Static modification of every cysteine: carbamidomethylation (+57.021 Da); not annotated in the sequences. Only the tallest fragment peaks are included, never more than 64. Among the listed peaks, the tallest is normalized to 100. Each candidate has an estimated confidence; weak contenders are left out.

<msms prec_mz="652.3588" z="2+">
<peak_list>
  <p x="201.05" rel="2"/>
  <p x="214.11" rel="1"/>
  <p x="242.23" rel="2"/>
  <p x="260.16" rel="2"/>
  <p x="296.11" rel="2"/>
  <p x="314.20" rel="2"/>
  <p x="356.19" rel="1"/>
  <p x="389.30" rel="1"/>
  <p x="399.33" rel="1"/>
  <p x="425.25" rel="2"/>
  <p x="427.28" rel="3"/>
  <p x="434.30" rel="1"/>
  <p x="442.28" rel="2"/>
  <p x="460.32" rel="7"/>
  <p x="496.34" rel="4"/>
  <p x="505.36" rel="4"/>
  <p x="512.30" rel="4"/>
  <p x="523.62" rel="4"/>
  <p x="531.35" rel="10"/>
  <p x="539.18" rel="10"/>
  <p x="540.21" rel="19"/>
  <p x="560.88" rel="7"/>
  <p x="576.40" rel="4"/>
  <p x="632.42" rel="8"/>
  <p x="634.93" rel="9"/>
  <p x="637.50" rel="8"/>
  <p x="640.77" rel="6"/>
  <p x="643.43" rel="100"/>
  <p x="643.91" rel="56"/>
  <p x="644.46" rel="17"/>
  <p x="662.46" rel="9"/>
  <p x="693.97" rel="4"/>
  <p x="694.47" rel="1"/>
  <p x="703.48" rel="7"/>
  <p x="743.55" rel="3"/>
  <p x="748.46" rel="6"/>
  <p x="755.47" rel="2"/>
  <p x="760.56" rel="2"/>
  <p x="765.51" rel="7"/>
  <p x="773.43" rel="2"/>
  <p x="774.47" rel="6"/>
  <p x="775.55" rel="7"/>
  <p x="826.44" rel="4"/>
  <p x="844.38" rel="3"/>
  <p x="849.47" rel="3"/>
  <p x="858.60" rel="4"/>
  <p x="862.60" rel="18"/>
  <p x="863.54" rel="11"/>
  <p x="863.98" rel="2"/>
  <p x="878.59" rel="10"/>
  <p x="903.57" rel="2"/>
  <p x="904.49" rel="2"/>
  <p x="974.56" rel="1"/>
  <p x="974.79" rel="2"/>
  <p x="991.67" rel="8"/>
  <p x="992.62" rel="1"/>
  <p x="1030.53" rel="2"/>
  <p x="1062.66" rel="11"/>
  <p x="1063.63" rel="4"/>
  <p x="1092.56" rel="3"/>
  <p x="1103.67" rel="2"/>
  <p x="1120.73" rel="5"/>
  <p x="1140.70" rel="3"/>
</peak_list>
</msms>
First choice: QIAESLDTSVIK
Estimated confidence: almost certain, 98%
Next best: none found
Calculated mass: 1302.7031 Da | Intensity explained: 42% | Backbone bonds with an ion: 7 of 11
Identified fragments: 643.43 (precursor-H2O++), 862.60 (y8+), 863.54 (y8+ isotope), 1062.66 (y10+), 662.46 (y6+), 991.67 (y9+), 775.55 (y7+), 1063.63 (y10+ isotope), 858.60 (b8+), 512.30 (b5-NH3+), 496.34 (y9++), 1140.70 (b11-NH3+), 425.25 (b4-NH3+), 260.16 (y2+), 442.28 (b4+), 992.62 (y9+ isotope)

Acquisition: The sample originates from Acidithiobacillus caldus. Recorded for this sample: material: planktonic cells. Cleaved with trypsin. Data acquired on LTQ Orbitrap Elite. Fragment m/z values are accurate only to about 0.5.